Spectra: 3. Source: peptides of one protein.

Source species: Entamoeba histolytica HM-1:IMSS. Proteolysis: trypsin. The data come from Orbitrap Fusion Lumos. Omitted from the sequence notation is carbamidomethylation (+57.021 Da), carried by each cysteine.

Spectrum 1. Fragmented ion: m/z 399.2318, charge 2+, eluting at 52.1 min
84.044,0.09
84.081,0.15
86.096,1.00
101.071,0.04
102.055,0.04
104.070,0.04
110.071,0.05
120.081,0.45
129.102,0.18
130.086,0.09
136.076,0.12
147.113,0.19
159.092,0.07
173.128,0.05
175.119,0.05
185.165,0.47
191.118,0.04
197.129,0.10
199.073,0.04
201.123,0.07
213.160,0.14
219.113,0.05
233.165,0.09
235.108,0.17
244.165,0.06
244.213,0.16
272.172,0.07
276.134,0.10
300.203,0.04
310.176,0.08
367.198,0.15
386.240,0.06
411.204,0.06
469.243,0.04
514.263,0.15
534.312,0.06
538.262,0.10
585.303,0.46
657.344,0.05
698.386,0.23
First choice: VLAFGYK
ID confidence: confident
Peak annotations: 84.081 is immonium K-NH3 | 86.096 is immonium L/I | 120.081 is immonium F | 129.102 is y1-H2O | 130.086 is y1-NH3 | 136.076 is immonium Y | 147.113 is y1 | 185.165 is a2 | 191.118 is int AF-CO | 213.160 is b2 | 219.113 is int AF | 276.134 is int AFG | 310.176 is y2 | 367.198 is y3 | 514.263 is y4 | 585.303 is y5 | 698.386 is y6

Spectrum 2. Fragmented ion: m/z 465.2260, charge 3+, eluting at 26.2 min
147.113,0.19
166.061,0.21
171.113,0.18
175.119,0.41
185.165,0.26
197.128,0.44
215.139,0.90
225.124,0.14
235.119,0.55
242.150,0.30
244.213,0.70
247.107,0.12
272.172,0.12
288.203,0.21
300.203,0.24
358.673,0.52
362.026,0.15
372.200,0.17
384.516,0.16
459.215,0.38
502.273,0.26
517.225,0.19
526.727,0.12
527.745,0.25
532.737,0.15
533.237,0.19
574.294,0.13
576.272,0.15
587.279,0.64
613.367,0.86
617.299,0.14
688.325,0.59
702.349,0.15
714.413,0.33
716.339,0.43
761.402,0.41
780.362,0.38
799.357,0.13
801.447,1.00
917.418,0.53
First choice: EIPHHYDNVNR
ID confidence: confident
Peak annotations: 175.119 is y1 | 215.139 is a2 | 225.124 is b2-H2O | 384.516 is y9+++ | 459.215 is y7++ | 502.273 is y4 | 527.745 is y8++ | 576.272 is y9++ | 617.299 is y5 | 780.362 is y6 | 917.418 is y7

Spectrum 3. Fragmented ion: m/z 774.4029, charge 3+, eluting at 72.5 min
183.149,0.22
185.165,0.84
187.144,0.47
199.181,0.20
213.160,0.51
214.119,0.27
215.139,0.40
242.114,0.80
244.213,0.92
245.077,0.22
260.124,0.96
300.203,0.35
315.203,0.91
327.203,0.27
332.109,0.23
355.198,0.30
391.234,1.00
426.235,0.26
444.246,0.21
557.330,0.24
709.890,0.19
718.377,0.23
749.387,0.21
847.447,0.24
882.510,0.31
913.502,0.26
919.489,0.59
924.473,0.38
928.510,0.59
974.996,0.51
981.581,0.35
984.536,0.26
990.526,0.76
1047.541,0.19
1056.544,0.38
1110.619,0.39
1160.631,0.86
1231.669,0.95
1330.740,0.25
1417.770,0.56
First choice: TGTLTSDEVSVAGIAGLKDDPFK
ID confidence: confident
Peak annotations: 187.144 is int TL-CO | 215.139 is int TL | 242.114 is b3-H2O | 245.077 is int DE | 260.124 is b3 | 332.109 is int SDE | 355.198 is b4-H2O | 391.234 is y3 | 749.387 is y6 | 919.489 is y8 | 924.473 is y18++ | 974.996 is y19++ | 990.526 is y9 | 1160.631 is y11 | 1231.669 is y12 | 1330.740 is y13 | 1417.770 is y14

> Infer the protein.
Cation-transporting P-typeATPase, putative (EHI_065670, C4LZY3).

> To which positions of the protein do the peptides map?
TGTLTSDEVSVAGIAGLKDDPFK (456-478), EIPHHYDNVNR (589-599), VLAFGYK (608-614).

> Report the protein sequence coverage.
41 of 1118 residues covered (4%).